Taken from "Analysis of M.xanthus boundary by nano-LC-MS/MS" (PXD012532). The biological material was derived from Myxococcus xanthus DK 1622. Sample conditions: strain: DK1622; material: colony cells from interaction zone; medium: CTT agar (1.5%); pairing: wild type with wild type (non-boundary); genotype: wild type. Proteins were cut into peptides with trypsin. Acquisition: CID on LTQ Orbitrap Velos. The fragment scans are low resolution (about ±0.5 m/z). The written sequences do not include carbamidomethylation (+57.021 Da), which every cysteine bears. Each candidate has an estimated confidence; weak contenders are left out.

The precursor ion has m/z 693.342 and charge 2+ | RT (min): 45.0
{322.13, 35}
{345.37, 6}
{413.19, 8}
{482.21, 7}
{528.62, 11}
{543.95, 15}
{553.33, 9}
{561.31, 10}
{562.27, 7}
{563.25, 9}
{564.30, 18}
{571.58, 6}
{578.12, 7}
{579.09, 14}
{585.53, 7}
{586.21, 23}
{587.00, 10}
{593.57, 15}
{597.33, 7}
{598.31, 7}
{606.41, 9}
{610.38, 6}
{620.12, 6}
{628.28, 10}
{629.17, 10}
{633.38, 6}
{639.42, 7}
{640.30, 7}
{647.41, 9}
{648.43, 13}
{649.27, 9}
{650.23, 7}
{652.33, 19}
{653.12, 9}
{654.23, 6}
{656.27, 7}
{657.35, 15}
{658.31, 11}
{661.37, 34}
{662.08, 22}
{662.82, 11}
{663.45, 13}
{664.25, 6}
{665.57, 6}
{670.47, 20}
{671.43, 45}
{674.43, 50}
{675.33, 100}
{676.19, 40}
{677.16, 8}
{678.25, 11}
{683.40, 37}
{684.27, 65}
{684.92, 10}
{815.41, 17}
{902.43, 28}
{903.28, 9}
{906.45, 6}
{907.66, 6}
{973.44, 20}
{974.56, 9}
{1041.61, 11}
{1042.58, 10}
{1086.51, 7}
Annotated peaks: y(3) = 345.37, y(4) = 482.21, y(7) = 815.41, y(8) = 902.43, y(9) = 973.44, y(10) = 1086.51, y(10)++ = 543.95, b(4) = 413.19, b(7) = 628.28, b(10) = 1041.61, b(6)-H2O = 553.33, b(7)-H2O = 610.38, prec-H2O++ = 684.27, y(8) isotope = 903.28, y(9) isotope = 974.56
Hits: {"EAVLASGM[Oxidation]EHGLR": 0.99}
Molecular formula: C57H96N18O20S; Monoisotopic mass: 1384.6769 Da; Share of listed intensity explained: 23%; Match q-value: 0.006; Source protein: Activator of Hsp90 ATPase homologue 1/2-like C-terminal domain-containing protein (MXAN_6276, Q1CYX0); Protein positions: 142-154; Organism: Myxococcus xanthus; Order not fixed by the main ion series: E1-V3, M8-E9, G11-R13